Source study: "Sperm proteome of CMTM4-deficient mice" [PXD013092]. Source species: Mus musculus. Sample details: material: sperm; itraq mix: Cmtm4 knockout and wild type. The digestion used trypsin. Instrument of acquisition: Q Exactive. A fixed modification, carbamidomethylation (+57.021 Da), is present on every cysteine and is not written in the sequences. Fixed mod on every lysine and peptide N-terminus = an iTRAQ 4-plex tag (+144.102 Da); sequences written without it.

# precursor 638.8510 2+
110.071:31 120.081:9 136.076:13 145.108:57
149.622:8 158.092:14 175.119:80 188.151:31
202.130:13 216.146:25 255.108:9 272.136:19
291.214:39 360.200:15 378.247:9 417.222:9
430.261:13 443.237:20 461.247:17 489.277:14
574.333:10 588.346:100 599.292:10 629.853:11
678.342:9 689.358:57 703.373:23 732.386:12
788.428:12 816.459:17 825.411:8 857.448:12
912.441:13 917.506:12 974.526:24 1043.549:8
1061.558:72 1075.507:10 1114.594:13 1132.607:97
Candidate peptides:
* ASGTLDVSLNR, 99%
Formula: C50[13C]3H93N16[15N]O19
Share of listed intensity explained: 67%
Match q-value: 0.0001
Protein match: COP9 signalosome complex subunit 8 (Cops8, Q8VBV7)
Protein's organism: Mus musculus
Order taken from the database: S8-N10
What each peak is:
mz,ion
588.346,y5
175.119,y1
1061.558,y10
145.108,intact tag
689.358,b6
188.151,a1
216.146,b1
974.526,y9
703.373,y6
443.237,b4-18
272.136,y2-17
461.247,b4
816.459,y7
360.200,b3
158.092,y1-17
489.277,y4
788.428,b7
917.506,y8
857.448,b8-18
629.853,parent-18(2+)
574.333,b5
1043.549,y10-18